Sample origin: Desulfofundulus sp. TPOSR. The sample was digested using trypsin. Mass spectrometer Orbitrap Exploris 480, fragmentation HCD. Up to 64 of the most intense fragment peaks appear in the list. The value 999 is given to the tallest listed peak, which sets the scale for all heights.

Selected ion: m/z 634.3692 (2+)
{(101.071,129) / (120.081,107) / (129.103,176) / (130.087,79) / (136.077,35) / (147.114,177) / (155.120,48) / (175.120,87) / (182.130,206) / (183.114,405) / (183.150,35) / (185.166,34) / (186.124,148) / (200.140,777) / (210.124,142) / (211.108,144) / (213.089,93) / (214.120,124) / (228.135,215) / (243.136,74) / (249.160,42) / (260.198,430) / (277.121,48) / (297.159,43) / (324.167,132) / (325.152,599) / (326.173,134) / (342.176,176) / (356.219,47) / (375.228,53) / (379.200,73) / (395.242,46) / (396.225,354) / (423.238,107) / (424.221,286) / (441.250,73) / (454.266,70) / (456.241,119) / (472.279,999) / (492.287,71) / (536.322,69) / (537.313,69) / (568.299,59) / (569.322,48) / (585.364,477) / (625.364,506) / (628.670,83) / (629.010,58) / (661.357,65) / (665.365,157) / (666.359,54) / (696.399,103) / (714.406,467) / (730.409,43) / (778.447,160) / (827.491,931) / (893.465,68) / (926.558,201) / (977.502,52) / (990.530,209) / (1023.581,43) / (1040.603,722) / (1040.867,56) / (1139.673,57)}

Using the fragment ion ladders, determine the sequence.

From precursor m/z 634.3692 and charge 2+, the neutral mass comes to 1266.724 Da.

For the y series, read from the C-terminus and start from water plus a proton (19.018):
y1 147.114: +128.096 = K
y2 260.198: +113.084 = L/I
y3 375.228: +115.030 = D
y4 472.279: +97.051 = P
y5 585.364: +113.085 = L/I
y6 714.406: +129.042 = E
y7 827.491: +113.085 = L/I
y8 926.558: +99.067 = V
y9 1040.603: +114.045 = N
y10 1139.673: +99.070 = V
Beyond the last y ion, up to the whole peptide (MH+): 128.06 = Q

b ladder from the N-terminus, baseline proton = 1.007:
b2 228.135: +227.128 = possibly A + R, or L/I + N, or Q + V
b3 342.176: +114.041 = N
b4 441.250: +99.074 = V

We match the spectrum to QVNVLELPDLK, calculated mass 1266.718 Da. The mass differences alone cannot distinguish L from I.

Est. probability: 99%
Peaks accounted for:
mz,ion
147.114,y_1
260.198,y_2
375.228,y_3
472.279,y_4
585.364,y_5
714.406,y_6
827.491,y_7
926.558,y_8
1040.603,y_9
1139.673,y_10
228.135,b_2
342.176,b_3
441.250,b_4
129.103,y_1-H2O
130.087,y_1-NH3
454.266,y_4-H2O
696.399,y_6-H2O
1023.581,y_9-NH3
210.124,b_2-H2O
211.108,b_2-NH3
324.167,b_3-H2O
325.152,b_3-NH3
423.238,b_4-H2O
424.221,b_4-NH3
536.322,b_5-H2O
665.365,b_6-H2O
778.447,b_7-H2O
990.530,b_9-H2O
101.071,a_1
200.140,a_2
625.364,precursor-H2O(2+)
186.124,VN-CO internal
213.089,PD internal
214.120,VN internal
243.136,LE internal
326.173,LPD internal
356.219,LEL internal